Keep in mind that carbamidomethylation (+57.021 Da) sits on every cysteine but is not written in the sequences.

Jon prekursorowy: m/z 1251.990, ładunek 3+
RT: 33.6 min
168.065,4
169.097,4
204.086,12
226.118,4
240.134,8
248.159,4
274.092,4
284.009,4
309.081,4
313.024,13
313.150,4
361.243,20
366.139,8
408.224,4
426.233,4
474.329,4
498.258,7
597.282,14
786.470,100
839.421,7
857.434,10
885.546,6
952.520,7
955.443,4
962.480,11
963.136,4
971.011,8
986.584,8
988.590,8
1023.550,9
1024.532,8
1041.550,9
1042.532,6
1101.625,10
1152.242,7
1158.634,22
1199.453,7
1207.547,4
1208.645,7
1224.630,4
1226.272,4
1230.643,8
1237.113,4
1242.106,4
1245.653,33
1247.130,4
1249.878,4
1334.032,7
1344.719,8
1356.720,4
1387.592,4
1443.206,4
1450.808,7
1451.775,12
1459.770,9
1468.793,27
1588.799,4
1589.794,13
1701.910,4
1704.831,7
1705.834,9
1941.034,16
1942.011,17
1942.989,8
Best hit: [+42.0106]-M[+15.9949]REATTLANGVLASLNLPAAIEDVSGDTVPQSILTK (confidence 90%)
Mods: acetylation on the N-terminus and oxidation on M1 | Molecular formula: C161H273N43O57S | Monoisotopic mass: 3752.9506 Da | Share of listed intensity explained: 48% | Protein: Programmed cell death 6-interacting protein (PDCD6IP, Q8WUM4) | Taxon: Homo sapiens | Observed mass: 3752.948 Da
Explained peaks:
- 786.47: y7
- 1245.65: y12
- 1158.63: y11
- 361.24: y3
- 1941.03: y19
- 597.28: int(PAAIED)
- 1101.63: y10
- 1459.77: y14
- 986.58: y9
- 240.13: int(PAA)
- 971.01: y19 2+
- 1344.72: y13
- 885.55: y8
- 313.15: int(PQS)
- 474.33: y4
- 1701.91: y16
- 226.12: int(PQ)
- 248.16: y2
- 169.10: int(PA)
- 426.23: int(TVPQ)
- 1588.80: y15

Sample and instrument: Sample: Homo sapiens. Virotrap traps protein complexes inside HIV-1 GAG-based virus-like particles released from HEK293T cells, avoiding cell lysis. Particles were purified and analysed by LC-MS/MS for several GAG-bait fusions (A20 with and without TNF, FADD, MYD88, NEMO, RNF41, TANK) against 19 unrelated control experiments. Small-molecule targets were also trapped using a GAG-eDHFR bait with methotrexate-linked simvastatin, tamoxifen or reversine versus DMSO. The sample: strain: HEK293T; material: virus-like particles; genotype: GAG-unrelated bait (control). Fragmentation method: HCD.